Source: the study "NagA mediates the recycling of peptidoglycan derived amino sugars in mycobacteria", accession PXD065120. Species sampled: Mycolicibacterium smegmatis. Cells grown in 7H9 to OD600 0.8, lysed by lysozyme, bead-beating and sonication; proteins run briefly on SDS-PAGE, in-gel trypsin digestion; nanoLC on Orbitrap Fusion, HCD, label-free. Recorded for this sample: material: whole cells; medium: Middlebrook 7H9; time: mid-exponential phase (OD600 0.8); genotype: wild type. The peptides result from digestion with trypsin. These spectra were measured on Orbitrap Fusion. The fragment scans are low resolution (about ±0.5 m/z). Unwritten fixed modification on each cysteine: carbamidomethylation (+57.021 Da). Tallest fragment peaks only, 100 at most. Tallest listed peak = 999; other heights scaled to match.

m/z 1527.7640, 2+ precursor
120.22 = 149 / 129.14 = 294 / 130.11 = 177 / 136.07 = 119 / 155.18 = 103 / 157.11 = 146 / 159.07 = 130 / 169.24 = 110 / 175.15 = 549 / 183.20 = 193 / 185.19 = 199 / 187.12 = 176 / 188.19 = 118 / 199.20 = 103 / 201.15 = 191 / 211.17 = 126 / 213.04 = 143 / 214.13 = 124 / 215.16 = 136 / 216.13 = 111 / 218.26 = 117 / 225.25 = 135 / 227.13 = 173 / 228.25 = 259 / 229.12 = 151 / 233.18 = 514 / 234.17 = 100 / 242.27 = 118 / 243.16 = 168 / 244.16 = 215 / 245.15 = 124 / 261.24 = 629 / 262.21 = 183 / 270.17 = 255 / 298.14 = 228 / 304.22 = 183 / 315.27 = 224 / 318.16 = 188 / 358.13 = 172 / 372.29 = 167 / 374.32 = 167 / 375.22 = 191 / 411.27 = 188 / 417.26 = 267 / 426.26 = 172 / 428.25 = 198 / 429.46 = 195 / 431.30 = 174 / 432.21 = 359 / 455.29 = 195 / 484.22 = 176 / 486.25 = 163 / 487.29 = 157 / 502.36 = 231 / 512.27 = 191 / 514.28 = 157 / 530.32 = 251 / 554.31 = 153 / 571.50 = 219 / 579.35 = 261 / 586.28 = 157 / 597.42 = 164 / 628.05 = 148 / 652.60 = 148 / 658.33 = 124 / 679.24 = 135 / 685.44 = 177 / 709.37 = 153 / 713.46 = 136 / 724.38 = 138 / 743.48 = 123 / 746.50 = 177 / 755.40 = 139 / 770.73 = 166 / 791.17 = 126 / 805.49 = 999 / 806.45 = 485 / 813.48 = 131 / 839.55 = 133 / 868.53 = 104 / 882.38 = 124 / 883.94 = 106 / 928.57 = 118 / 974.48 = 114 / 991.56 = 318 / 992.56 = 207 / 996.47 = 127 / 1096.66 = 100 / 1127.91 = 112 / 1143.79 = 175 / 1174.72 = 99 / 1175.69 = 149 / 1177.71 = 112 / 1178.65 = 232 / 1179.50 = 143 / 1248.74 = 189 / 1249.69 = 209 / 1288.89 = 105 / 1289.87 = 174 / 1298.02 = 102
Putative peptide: IFLGVGTGEALNEIATGYAGEWPEFKER, probable, 90%
PTMs: none
Mass error: -0.0 ppm
Cleavages seen: 12 of 27
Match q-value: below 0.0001
Source protein: F420-dependent glucose-6-phosphate dehydrogenase (fgd, A0QQJ4)
Taxon: Mycolicibacterium smegmatis
Precursor neutral mass: 3053.513 Da
Residues whose order the peaks leave open: I1-F2, G6-Y18, G20-E21, P23-E24
Matched peaks:
| m/z | ion |
|---|---|
| 805.49 | y6 |
| 261.24 | b2 |
| 175.15 | y1 |
| 233.18 | a2 |
| 806.45 | y6 isotope |
| 432.21 | y3 |
| 991.56 | y7 |
| 579.35 | y4 |
| 530.32 | b5 |
| 502.36 | a5 |
| 992.56 | y7 isotope |
| 512.27 | b5-H2O |
| 1248.74 | y10 |
| 304.22 | y2 |
| 431.30 | b4 |
| 243.16 | b2-H2O |
| 374.32 | b3 |
| 120.22 | imm(F) |
| 157.11 | y1-H2O |
| 159.07 | imm(W) |
| 136.07 | imm(Y) |
| 974.48 | y7-NH3 |
| 1177.71 | y9 |